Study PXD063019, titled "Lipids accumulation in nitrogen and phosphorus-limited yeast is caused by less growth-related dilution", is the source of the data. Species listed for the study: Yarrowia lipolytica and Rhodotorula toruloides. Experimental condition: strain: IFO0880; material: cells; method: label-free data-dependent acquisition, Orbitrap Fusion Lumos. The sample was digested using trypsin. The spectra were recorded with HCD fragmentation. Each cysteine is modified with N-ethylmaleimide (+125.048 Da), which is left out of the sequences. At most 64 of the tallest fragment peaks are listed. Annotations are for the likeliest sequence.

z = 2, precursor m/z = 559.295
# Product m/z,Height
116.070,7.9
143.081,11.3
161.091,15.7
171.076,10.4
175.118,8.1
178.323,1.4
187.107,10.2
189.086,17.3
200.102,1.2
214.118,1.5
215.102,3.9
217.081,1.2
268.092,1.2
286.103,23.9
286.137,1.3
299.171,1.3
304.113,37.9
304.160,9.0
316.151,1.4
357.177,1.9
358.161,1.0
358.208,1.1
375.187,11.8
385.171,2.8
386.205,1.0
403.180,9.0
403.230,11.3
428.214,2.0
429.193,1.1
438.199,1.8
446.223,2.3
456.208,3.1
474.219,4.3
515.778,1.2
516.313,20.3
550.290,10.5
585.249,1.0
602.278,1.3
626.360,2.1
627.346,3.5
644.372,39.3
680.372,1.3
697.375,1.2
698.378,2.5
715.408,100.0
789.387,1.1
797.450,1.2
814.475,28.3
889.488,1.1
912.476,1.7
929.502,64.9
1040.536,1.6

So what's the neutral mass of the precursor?
Neutral mass = 2 × (m/z − 1.00728) = 1116.575 Da.

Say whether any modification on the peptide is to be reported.
No modification to report.

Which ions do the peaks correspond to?
175.118: y1 +R
304.160: y2 +E
403.230: y3 +V
516.313: y4 +L
644.372: y5 +Q
715.408: y6 +A
358.208: y6++
814.475: y7 +V
929.502: y8 +D
515.778: y9++ +T
189.086: b2 +ST
304.113: b3 +D
403.180: b4 +V
474.219: b5 +A
602.278: b6 +Q
386.205: y3-NH3
626.360: y5-H2O
627.346: y5-NH3
698.378: y6-NH3
797.450: y7-NH3
912.476: y8-NH3
171.076: b2-H2O
286.103: b3-H2O
385.171: b4-H2O
456.208: b5-H2O
585.249: b6-NH3
161.091: a2
375.187: a4
446.223: a5
550.290: p-H2O++
187.107: int DV-CO
200.102: int AQ
215.102: int DV
217.081: int TD
286.137: int DVA
299.171: int VAQ
316.151: int TDV

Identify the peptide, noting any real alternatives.
STDVAQLVER
Confidence in the match: near certain, 99%
Other candidates: -

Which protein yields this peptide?
Midasin (RHTO0S_05e02542g, A0A061AT78, Rhodotorula toruloides), residues 5216 to 5225 (shared; other genes: 2).